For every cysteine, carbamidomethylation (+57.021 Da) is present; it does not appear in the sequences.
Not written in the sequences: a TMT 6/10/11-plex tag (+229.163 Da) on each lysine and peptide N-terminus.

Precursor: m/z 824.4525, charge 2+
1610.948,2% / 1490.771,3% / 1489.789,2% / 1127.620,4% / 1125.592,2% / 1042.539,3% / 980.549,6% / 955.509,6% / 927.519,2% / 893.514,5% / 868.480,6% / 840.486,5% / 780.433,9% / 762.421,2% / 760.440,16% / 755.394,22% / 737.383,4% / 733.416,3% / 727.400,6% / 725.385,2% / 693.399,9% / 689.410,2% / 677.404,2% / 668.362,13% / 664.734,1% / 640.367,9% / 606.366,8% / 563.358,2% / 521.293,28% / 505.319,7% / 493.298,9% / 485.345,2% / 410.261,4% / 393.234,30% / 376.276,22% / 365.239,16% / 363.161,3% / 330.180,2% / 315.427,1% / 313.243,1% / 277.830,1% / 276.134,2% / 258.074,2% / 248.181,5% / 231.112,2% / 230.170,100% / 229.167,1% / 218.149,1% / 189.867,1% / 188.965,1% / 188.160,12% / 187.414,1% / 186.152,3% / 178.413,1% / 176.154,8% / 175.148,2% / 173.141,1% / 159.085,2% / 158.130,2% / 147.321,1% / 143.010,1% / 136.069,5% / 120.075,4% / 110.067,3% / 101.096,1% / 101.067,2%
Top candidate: YQFSLSSTEK [99%]
Chemical formula: C69[13C]8H120N14[15N]2O23; Monoisotopic mass: 1646.8921 Da; Matched intensity: 74%; From protein: Endoplasmic reticulum aminopeptidase 1 (ERAP1, Q9NZ08); Species: Homo sapiens; Residues the ladder does not order: none
Assigned peaks: [(230.170, "tag ion"), (393.234, "b1"), (521.293, "b2"), (376.276, "y1"), (755.394, "b4"), (365.239, "a1"), (668.362, "b3"), (640.367, "a3"), (693.399, "y4"), (780.433, "y5"), (493.298, "a2"), (606.366, "y3"), (505.319, "y2"), (868.480, "b5"), (980.549, "y7"), (955.509, "b6"), (727.400, "a4"), (893.514, "y6"), (840.486, "a5"), (1127.620, "y8"), (737.383, "b4-H2O"), (1042.539, "b7"), (762.421, "y5-H2O"), (927.519, "a6"), (276.134, "int. QF")]

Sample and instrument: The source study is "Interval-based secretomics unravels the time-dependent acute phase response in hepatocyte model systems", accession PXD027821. Material from Homo sapiens was analysed. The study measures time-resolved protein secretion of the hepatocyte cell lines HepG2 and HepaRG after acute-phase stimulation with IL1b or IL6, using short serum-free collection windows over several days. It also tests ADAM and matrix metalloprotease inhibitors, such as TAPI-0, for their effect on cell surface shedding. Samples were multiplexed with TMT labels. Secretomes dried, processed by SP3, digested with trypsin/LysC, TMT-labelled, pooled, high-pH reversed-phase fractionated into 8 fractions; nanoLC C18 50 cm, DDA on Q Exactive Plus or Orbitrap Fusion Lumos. Sample conditions: material: secretome (cell culture supernatant). The peptides result from digestion with trypsin.